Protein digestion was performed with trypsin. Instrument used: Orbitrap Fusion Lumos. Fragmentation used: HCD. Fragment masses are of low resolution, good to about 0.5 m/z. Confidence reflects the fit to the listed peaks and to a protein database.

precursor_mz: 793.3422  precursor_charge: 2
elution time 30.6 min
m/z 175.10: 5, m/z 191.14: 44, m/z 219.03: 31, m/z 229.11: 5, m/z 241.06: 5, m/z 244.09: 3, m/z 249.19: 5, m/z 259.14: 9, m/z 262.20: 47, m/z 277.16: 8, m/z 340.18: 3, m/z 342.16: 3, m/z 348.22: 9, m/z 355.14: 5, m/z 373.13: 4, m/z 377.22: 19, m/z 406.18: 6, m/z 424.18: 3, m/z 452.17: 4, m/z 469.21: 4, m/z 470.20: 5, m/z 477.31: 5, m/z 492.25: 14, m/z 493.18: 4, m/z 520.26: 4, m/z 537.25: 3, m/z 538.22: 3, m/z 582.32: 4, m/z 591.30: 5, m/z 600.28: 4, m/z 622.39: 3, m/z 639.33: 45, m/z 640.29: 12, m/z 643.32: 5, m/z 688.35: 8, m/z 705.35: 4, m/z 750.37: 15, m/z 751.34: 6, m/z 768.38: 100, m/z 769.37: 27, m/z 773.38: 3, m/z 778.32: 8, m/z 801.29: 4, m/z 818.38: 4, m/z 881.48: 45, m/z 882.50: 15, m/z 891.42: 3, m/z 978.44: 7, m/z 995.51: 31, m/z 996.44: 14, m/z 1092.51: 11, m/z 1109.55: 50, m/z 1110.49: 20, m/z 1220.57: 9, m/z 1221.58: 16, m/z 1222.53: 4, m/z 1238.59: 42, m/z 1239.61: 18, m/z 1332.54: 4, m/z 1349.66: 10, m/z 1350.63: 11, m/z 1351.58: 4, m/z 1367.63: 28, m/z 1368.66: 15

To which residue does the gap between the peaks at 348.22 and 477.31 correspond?
The spacing comes out at 129.09. That corresponds to glutamate (E), residue mass 129.04.

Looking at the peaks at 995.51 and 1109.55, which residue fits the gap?
Gap 114.04: asparagine (N), residue mass 114.04.

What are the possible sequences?
AFEENNIEFDDSR (secure)

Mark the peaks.
175.10 (y1+), 191.14 (a2+), 219.03 (b2+), 262.20 (y2+), 348.22 (b3+), 377.22 (y3+), 477.31 (b4+), 492.25 (y4+), 493.18 (y4+ M+1), 591.30 (b5+), 622.39 (y5-NH3+), 639.33 (y5+), 640.29 (y5+ M+1), 688.35 (b6-NH3+), 705.35 (b6+), 750.37 (y6-H2O+), 768.38 (y6+), 769.37 (y6+ M+1), 818.38 (b7+), 881.48 (y7+), 882.50 (y7+ M+1), 978.44 (y8-NH3+), 995.51 (y8+), 996.44 (y8+ M+1), 1092.51 (y9-NH3+), 1109.55 (y9+), 1110.49 (y9+ M+1), 1220.57 (y10-H2O+), 1221.58 (y10-NH3+), 1222.53 (y10-NH3+ M+1), 1238.59 (y10+), 1239.61 (y10+ M+1), 1349.66 (y11-H2O+), 1350.63 (y11-NH3+), 1351.58 (y11-NH3+ M+1), 1367.63 (y11+), 1368.66 (y11+ M+1)

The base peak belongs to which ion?
What appears at m/z 768.38 is y6+, namely the last 6 residues (EFDDSR), charge 1+.

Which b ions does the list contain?
b2, b3, b4, b5, b6 and b7.

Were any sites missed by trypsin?
Missed cleavages: none.

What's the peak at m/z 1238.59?
m/z 1238.59 represents y10+, namely the last 10 residues (ENNIEFDDSR), charge 1+.